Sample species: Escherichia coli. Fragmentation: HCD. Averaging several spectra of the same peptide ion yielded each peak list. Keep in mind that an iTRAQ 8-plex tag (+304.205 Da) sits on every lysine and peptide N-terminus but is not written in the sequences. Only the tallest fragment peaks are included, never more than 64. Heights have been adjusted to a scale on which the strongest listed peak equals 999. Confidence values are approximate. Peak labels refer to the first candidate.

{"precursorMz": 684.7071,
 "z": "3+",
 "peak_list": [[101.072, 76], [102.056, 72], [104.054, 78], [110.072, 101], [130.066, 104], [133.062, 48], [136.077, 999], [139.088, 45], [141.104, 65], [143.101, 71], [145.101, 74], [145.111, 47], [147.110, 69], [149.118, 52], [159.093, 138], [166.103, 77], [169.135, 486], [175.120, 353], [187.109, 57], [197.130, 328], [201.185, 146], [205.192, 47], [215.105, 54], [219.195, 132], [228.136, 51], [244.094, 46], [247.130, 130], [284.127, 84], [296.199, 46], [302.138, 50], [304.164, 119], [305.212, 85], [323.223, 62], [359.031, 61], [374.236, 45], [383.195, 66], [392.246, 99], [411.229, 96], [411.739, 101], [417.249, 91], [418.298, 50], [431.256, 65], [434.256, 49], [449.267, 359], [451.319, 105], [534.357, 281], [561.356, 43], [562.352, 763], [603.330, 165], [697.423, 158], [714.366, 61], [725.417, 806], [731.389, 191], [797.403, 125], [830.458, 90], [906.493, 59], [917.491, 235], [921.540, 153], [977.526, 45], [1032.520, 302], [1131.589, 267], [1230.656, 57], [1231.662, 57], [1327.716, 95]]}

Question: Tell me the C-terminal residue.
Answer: Arginine, symbol R.

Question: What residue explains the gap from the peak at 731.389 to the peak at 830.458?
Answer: The peaks are 99.069 apart, matching valine (V) with residue mass 99.068.

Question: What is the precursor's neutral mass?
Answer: M = (m/z − 1.00728) × 3 = 2051.099 Da.

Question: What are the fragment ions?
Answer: 101.072 Q immonium, 102.056 E immonium, 136.077 Y immonium, 159.093 W immonium, 169.135 internal-PV-28, 175.120 y1, 187.109 internal-SV, 197.130 internal-PV, 215.105 internal-VD, 228.136 internal-VQ, 284.127 internal-VDS-18, 296.199 internal-PVV, 302.138 internal-VDS, 304.164 y2, 305.212 intact tag, 392.246 b1, 411.229 internal-PVVD, 417.249 y3, 431.256 b2-18, 449.267 b2, 534.357 a3, 562.352 b3, 603.330 y4, 697.423 a4, 714.366 y5-17, 725.417 b4, 731.389 y5, 830.458 y6, 917.491 y7, 921.540 b6, 1032.520 y8, 1131.589 y9, 1230.656 y10, 1231.662 y10 iso1, 1327.716 y11

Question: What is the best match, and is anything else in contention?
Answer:
- SGLYPVVDSVQWIER	99%